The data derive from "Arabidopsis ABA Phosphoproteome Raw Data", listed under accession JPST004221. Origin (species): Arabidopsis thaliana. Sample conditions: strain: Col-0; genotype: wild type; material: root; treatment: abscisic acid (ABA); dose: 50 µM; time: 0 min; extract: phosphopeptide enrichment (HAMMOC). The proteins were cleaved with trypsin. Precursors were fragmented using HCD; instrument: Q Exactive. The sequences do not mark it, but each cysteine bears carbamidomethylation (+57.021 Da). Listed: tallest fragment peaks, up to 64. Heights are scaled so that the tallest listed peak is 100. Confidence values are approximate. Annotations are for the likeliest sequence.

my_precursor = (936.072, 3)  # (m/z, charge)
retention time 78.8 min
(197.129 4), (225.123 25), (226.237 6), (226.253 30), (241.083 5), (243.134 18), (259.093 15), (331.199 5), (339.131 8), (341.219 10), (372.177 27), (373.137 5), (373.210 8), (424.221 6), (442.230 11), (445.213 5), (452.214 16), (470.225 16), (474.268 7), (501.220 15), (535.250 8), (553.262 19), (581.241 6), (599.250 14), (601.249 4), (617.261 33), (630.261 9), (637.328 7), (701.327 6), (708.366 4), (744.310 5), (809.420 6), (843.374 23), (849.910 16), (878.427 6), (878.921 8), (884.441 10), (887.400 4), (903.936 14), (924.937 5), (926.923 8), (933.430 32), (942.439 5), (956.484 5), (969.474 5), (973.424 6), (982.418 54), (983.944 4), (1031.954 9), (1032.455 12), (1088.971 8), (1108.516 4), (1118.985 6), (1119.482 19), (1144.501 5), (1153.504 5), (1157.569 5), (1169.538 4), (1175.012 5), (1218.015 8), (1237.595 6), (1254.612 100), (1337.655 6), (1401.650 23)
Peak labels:
- 373.210: y3 +PEK
- 969.474: y8
- 982.418: y18^2
- 1031.954: y19^2 +V
- 1088.971: y20^2 +N
- 1153.504: y21^2 +E
- 1218.015: y22^2 +E
- 243.134: b2 +(ac)-SI
- 372.177: b3 +E
- 501.220: b4 +E
- 630.261: b5 +E
- 744.310: b6 +N
- 843.374: b7 +V
- 442.230: y4-98
- 933.430: y18-98^2
- 973.424: y18-18^2
- 1144.501: y21-18^2
- 225.123: b2-18
- 373.137: int EEN
- 1032.455: y19^2 isotope
Top candidate: (ac)-SIEEENVPTTVDS(ph)GAADTTVKS(ph)PEK (50%) / (ac)-SIEEENVPTTVDSGAADT(ph)TVKS(ph)PEK (10%) / (ac)-SIEEENVPTT(ph)VDSGAADTTVKS(ph)PEK (10%) / (ac)-SIEEENVPTTVDSGAADTT(ph)VKS(ph)PEK (5%)
The peaks do not settle the modification site.